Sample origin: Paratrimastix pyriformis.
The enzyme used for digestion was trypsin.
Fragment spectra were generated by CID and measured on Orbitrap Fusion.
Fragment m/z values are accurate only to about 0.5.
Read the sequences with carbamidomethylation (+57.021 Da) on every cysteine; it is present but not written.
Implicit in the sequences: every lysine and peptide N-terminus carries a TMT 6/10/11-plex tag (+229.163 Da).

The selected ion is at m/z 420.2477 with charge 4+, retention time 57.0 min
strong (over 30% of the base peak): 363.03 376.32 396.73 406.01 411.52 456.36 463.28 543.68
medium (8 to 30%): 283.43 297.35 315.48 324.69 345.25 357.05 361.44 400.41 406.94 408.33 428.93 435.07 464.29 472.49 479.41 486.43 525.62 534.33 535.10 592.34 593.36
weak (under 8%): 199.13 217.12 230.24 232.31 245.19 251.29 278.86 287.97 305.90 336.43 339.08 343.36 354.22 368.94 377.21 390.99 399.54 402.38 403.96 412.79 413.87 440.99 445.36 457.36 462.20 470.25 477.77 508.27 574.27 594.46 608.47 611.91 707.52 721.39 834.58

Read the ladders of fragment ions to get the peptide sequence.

The 4+ precursor ion, m/z 420.2477, has neutral mass 1676.962 Da.

Stepping through the y ions from the C-terminus, beginning from water plus a proton (19.018):
y1 376.32: +357.30 = K(+229.16)
y2 463.28: +86.96 = S
y3 592.34: +129.06 = E
What is left from the last y ion to MH+: 1085.63 = a gap (residues unknown)

b ions read from the N-terminal end; the starting point is a proton (1.007):
b1 343.36: +342.35 = L/I with the terminal +229.16
b2 456.36: +113.00 = L/I
b4 721.39: +265.03 = a gap that fits H + Q (order open)
b5 834.58: +113.19 = L/I

Across the two ladders, b 834.58 to the complement of y 592.34: 252.06 = a gap that fits D + H (order open)

These steps get as far as LL<gap 265.03>L<gap 252.06>ESK, leaving the gaps open. L stands for leucine or isoleucine, which have the same mass.

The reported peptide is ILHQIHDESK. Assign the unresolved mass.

Gap 265.03 -> HQ (265.117)
Gap 252.06 -> HD (252.086)
The peptide's calculated mass is 1676.962 Da.

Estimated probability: 0.99
Peak assignments: 376.32 = y1, 463.28 = y2, 592.34 = y3, 354.22 = y4++, 479.41 = y6++, 611.91 = y8++, 408.33 = y8+++, 343.36 = b1, 456.36 = b2, 297.35 = b3++, 721.39 = b4, 361.44 = b4++, 834.58 = b5, 486.43 = b6++, 324.69 = b6+++, 608.47 = b8++, 406.01 = b8+++, 435.07 = b9+++, 534.33 = y7-H2O++, 543.68 = b7++ or y7++, 377.21 = y1 M+1, 457.36 = b2 M+1, 464.29 = y2 M+1